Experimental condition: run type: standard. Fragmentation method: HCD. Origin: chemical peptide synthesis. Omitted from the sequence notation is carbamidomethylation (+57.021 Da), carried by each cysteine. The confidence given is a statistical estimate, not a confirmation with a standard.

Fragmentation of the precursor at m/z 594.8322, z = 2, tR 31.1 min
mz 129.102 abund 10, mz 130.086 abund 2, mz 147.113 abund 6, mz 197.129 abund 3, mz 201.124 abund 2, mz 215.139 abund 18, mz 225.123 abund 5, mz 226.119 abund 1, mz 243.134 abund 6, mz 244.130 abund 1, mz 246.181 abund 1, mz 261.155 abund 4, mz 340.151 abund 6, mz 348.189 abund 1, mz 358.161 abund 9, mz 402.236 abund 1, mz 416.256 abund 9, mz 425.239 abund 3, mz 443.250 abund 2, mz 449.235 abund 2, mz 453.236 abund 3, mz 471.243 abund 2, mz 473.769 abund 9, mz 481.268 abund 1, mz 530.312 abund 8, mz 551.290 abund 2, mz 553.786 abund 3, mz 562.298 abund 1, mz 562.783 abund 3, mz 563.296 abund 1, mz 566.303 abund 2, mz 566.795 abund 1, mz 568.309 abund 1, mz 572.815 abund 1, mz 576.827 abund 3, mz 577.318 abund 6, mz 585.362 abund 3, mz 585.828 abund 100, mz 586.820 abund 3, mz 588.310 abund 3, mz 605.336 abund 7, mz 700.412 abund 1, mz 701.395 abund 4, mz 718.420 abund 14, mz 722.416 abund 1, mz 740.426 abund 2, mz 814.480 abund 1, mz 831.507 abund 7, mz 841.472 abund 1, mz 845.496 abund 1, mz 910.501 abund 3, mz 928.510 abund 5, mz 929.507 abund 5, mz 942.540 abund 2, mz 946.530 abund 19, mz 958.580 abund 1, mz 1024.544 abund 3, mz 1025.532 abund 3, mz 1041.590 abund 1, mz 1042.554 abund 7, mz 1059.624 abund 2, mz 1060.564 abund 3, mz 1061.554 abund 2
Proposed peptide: ELDILRTSNK
Assignment confidence: 0.99
Mods: none; Chemical formula: C50H89N15O18; Share of listed intensity explained: 85%; Backbone bonds with an ion: 9 of 9; Order not shown by the fragments: none
Interpreted peaks: y1-H2O at 129.102; y1-NH3 at 130.086; y1 at 147.113; a2 at 215.139; b2-H2O at 225.123; b2 at 243.134; y2-NH3 at 244.130; y2 at 261.155; b3-H2O at 340.151; y3 at 348.189; b3 at 358.161; y7++ at 416.256; a4 at 443.250; y4 at 449.235; b4-H2O at 453.236; b4 at 471.243; y8++ at 473.769; y9++ at 530.312; parent-H2O++ at 585.828; y5-NH3 at 588.310; y5 at 605.336; y6-H2O at 700.412; y6-NH3 at 701.395; y6 at 718.420; b6-H2O at 722.416; b6 at 740.426; y7-NH3 at 814.480; y7 at 831.507; b7 at 841.472; b8-H2O at 910.501; b8 at 928.510; y8-NH3 at 929.507; y8 at 946.530; b9-H2O at 1024.544; b9-NH3 at 1025.532; b9 at 1042.554; y9 at 1059.624